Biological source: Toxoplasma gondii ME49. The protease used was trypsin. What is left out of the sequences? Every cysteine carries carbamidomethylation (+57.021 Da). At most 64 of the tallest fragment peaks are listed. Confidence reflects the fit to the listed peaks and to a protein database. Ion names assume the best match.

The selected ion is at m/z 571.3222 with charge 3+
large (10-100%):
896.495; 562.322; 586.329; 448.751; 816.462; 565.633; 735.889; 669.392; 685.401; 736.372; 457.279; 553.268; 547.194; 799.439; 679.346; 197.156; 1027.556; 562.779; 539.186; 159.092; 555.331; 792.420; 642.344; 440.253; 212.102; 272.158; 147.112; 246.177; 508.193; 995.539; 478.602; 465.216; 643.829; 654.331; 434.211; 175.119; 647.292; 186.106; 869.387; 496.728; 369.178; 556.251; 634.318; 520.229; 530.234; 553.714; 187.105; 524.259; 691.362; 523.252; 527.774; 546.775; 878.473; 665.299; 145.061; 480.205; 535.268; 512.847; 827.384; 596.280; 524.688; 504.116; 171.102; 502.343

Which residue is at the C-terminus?
R = arginine.

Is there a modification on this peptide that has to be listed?
No, nothing to report.

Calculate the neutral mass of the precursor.
Evaluating 3 × (m/z − 1.00728) gives 1710.945 Da.

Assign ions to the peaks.
175.119: y1 +R, 586.329: y5, 685.401: y6 +V, 799.439: y7 +N, 896.495: y8 +P, 448.751: y8²⁺, 643.829: y11²⁺ +ENF, 679.346: y12²⁺ +A, 735.889: y13²⁺ +I, 669.392: b6, 816.462: b7 +F, 1027.556: b9 +PN

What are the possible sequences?
KIIAENFPNVEGKPR
Posterior probability: 99%